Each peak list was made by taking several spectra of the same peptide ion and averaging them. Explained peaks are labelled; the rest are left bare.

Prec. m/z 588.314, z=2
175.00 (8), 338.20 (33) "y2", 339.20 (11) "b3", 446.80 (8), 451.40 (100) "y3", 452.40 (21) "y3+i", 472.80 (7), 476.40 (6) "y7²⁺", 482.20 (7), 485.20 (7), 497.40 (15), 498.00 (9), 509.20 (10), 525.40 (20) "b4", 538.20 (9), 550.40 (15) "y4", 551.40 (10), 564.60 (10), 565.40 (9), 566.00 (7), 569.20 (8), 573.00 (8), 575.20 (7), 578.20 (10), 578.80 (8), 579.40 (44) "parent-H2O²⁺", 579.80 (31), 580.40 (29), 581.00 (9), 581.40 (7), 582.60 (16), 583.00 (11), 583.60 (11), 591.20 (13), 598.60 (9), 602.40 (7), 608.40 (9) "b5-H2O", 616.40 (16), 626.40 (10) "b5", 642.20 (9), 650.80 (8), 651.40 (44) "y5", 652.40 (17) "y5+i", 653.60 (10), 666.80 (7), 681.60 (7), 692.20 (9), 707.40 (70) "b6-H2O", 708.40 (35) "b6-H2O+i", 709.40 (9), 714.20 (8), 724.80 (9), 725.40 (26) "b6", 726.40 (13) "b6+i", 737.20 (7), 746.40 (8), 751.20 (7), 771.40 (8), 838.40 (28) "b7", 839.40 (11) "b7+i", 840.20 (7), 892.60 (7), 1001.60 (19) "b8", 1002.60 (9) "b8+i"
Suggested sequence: Q(pyro)INWTVLYR
Estimated confidence: 0.99
Modifications: cyclisation to pyroglutamate on Q1
Elemental formula: C56H82N14O14
Bonds covered: 7 of 8
Taxon: Danio rerio

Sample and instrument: Sample: Danio rerio. Tandem mass spectra were obtained by CID. MS2 resolution: low (0.5 m/z tolerance).